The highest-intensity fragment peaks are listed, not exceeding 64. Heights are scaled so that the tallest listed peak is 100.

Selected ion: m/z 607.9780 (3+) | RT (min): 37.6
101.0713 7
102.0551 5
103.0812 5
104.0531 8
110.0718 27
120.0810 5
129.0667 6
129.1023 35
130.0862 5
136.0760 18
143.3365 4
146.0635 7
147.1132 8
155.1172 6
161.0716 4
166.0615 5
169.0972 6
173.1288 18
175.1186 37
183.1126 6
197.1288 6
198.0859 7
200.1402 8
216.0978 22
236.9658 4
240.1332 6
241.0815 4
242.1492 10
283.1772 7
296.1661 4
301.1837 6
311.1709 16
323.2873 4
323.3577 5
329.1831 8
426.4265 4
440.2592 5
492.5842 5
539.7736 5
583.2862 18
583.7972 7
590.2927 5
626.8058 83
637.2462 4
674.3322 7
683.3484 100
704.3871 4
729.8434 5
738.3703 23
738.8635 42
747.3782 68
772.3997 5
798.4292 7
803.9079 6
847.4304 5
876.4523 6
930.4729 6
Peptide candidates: {"AGSLQLSSMSAGNSSLRR": "90%"}
Modifications: none | Molecular formula: C72H128N26O27S | Mass error: -2.3 ppm | Share of listed intensity explained: 63% | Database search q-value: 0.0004 | Order not shown by the fragments: A1-G2, M9-R17
Fragment matches: 175.12 y1; 539.77 y10²⁺; 583.29 y11²⁺; 626.81 y12²⁺; 683.35 y13²⁺; 747.38 y14²⁺; 847.43 y16²⁺; 129.07 b2; 216.10 b3; 329.18 b4; 772.40 y7-NH3; 930.47 y9-NH3; 738.37 y14-H2O²⁺; 738.86 y14-NH3²⁺; 198.09 b3-H2O; 311.17 b4-H2O; 101.07 a2; 242.15 int LQ; 104.05 Imm-M

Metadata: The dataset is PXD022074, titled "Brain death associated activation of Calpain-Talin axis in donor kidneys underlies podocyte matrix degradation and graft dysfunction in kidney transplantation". The origin of the sample is Homo sapiens. Recorded for this sample: run type: fraction series; material: kidney cortex biopsy, pooled; fraction: gel slice 06. Protease used: trypsin. Instrument of acquisition: Q Exactive HF.